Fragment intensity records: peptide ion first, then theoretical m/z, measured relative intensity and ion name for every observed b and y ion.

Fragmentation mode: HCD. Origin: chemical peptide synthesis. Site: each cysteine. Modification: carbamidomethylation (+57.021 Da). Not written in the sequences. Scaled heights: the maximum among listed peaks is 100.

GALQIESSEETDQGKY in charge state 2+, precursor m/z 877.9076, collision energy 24
129.066:1 [b2] / 182.081:2 [y1] / 242.150:84 [b3] / 310.176:8 [y2] / 367.198:33 [y3] / 370.208:62 [b4] / 483.293:44 [b5] / 495.256:19 [y4]
610.283:19 [y5] / 612.335:26 [b6] / 693.307:3 [y12++] / 699.367:11 [b7] / 711.331:21 [y6] / 757.336:22 [y13++] / 786.399:6 [b8] / 787.371:6 [b15++]
813.878:18 [y14++] / 840.373:18 [y7] / 849.397:1 [y15++] / 915.442:5 [b9] / 969.416:18 [y8] / 1044.484:8 [b10] / 1056.448:35 [y9] / 1143.480:68 [y10]
1145.532:7 [b11] / 1260.559:7 [b12] / 1272.523:100 [y11] / 1385.607:57 [y12] / 1388.618:7 [b13] / 1445.639:3 [b14] / 1513.665:8 [y13]

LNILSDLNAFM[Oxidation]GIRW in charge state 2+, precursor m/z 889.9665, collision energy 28
205.097:23 [y1] / 228.134:100 [b2] / 341.218:68 [b3] / 361.198:29 [y2] / 454.302:6 [b4] / 531.304:11 [y4] / 541.334:4 [b5] / 656.361:10 [b6]
678.339:12 [y5] / 787.922:4 [b14++] / 825.408:23 [y6] / 833.424:3 [y14++] / 896.445:19 [y7] / 954.525:4 [b9] / 1010.488:28 [y8] / 1123.572:13 [y9]
1238.599:23 [y10] / 1325.631:59 [y11] / 1438.715:29 [y12] / 1551.799:7 [y13]

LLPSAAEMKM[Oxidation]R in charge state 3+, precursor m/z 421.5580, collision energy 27
175.119:4 [y1] / 227.175:15 [b2] / 291.149:7 [y4++] / 322.154:2 [y2] / 355.670:3 [y5++] / 391.188:4 [y6++] / 411.260:3 [b4] / 426.707:24 [y7++]
450.249:3 [y3] / 470.223:31 [y8++] / 482.297:2 [b5] / 518.749:100 [y9++] / 575.291:2 [y10++] / 581.290:6 [y4] / 710.332:16 [y5] / 781.370:7 [y6]
852.407:9 [y7] / 939.439:8 [y8]

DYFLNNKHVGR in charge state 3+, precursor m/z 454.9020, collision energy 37
175.119:35 [y1] / 232.140:59 [y2] / 234.638:6 [y4++] / 279.098:18 [b2] / 331.209:57 [y3] / 355.706:20 [y6++] / 412.728:25 [y7++] / 468.268:100 [y4]
469.270:45 [y8++] / 542.804:12 [y9++] / 596.363:8 [y5] / 710.406:45 [y6] / 824.449:70 [y7] / 937.533:15 [y8]

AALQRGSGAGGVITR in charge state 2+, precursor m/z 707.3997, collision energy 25
143.081:6 [b2] / 175.119:100 [y1] / 256.166:11 [b3] / 276.167:19 [y2] / 384.224:8 [b4] / 389.251:19 [y3] / 463.744:11 [b11++] / 513.278:16 [b12++]
515.791:15 [y11++] / 540.325:45 [b5] / 579.821:9 [y12++] / 602.362:16 [y6] / 620.344:23 [b14++] / 636.363:12 [y13++] / 671.881:11 [y14++] / 730.421:27 [y8]
874.474:69 [y10] / 926.480:14 [b11] / 1025.549:42 [b12] / 1138.633:26 [b13] / 1239.680:34 [b14]

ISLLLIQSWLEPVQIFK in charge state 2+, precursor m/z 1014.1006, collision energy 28
147.113:18 [y1] / 201.123:11 [b2] / 294.181:26 [y2] / 314.207:53 [b3] / 407.265:21 [y3] / 427.292:72 [b4] / 535.324:18 [y4] / 540.376:53 [b5]
653.460:16 [b6] / 731.445:100 [y6] / 744.417:4 [y12++] / 781.518:7 [b7] / 857.501:4 [y14++] / 860.488:37 [y7] / 868.550:4 [b8] / 973.572:40 [y8]
1159.651:26 [y9] / 1246.683:44 [y10] / 1374.742:35 [y11] / 1487.826:28 [y12] / 1600.910:11 [y13]

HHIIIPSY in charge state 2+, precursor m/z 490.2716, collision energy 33
182.081:43 [y1] / 251.150:17 [b4++] / 269.113:37 [y2] / 275.125:90 [b2] / 307.692:3 [b5++] / 356.219:2 [b6++] / 366.166:88 [y3] / 388.209:66 [b3]
479.250:5 [y4] / 501.293:100 [b4] / 614.377:96 [b5] / 711.430:2 [b6] / 798.462:5 [b7]

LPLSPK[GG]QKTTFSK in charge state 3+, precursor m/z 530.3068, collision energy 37
147.113:13 [y1] / 211.144:31 [b2] / 234.145:22 [y2] / 381.213:11 [y3] / 411.260:2 [b4] / 482.261:7 [y4] / 541.304:9 [y8++] / 583.309:14 [y5]
589.830:100 [y9++] / 633.346:64 [y10++] / 689.888:15 [y11++] / 711.404:11 [y6] / 738.414:7 [y12++] / 839.462:12 [y7] / 1081.600:6 [y8] / 1178.653:16 [y9]
1265.685:5 [y10]

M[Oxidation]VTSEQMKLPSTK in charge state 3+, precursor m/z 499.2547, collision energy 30
147.113:14 [y1] / 247.111:12 [b2] / 248.160:8 [y2] / 335.193:2 [y3] / 348.159:3 [b3] / 432.245:36 [y4] / 466.765:3 [y8++] / 531.287:10 [y9++]
545.329:13 [y5] / 574.803:25 [y10++] / 625.326:100 [y11++] / 673.424:8 [y6] / 674.861:15 [y12++] / 804.465:10 [y7] / 932.523:3 [y8] / 1061.566:5 [y9]

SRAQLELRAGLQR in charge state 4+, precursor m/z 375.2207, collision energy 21
175.119:2 [y1] / 222.122:7 [b4++] / 244.140:4 [b2] / 278.664:2 [b5++] / 303.178:6 [y2] / 315.178:6 [b3] / 343.185:1 [b6++] / 350.714:6 [y6++]
352.549:4 [y9+++] / 407.256:71 [y7++] / 443.236:38 [b4] / 470.948:1 [y12+++] / 471.778:100 [y8++] / 473.283:2 [y4] / 528.320:38 [y9++] / 541.807:3 [b10++]
544.320:1 [y5] / 556.320:9 [b5]